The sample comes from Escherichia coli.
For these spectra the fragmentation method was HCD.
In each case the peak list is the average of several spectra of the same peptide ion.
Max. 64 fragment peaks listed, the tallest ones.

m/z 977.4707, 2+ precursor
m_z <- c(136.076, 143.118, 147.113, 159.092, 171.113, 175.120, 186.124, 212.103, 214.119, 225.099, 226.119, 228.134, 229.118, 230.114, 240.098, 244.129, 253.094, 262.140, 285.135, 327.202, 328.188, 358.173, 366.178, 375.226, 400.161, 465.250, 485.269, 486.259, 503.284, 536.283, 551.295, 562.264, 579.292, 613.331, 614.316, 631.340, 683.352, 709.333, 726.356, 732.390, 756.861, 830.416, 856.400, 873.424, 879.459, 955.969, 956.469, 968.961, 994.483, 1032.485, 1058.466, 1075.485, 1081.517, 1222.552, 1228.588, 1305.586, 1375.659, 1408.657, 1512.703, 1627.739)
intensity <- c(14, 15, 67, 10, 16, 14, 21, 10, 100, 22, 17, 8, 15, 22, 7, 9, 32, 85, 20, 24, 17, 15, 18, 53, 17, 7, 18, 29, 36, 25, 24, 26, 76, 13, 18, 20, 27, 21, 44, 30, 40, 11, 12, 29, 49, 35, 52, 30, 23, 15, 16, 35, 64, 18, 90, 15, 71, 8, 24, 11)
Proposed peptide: (carb)-AVLDHFFSDFTQQLDK [very high, 99%]
Mods: carbamylation on the N-terminus | Chemical formula: C89H128N22O28 | Theoretical neutral mass: 1952.9268 Da | Share of listed intensity explained: 80% | Bonds covered: 14 of 15 | Source protein: DNA topoisomerase 1 (topA, P06612) | Residues: 562-577 | Taxon: Escherichia coli | Residues the ladder does not order: A1-V2
Interpreted peaks:
214.119,b2
1228.588,y10
262.140,y2
579.292,b5
1375.659,y11
147.113,y1
1081.517,y9
375.226,y3
879.459,y7
726.356,b6
756.861,y12 2+
503.284,y4
1075.485,b9
253.094,int. DH
732.390,y6
968.961,prec-NH3 2+
873.424,b7
486.259,y4-NH3
551.295,a5
1512.703,y12
327.202,b3
994.483,y8
225.099,int. DH-CO
230.114,int. TQ
186.124,a2
631.340,y5
285.135,int. HF
485.269,y4-H2O
366.178,int. LDH
614.316,y5-NH3
1222.552,b10
328.188,int. VLD
400.161,int. DHF
358.173,int. TQQ
1305.586,b11-H2O
229.118,int. LD
613.331,y5-H2O
1627.739,y13
212.103,int. TQ-H2O
244.129,y2-H2O
465.250,int. VLDH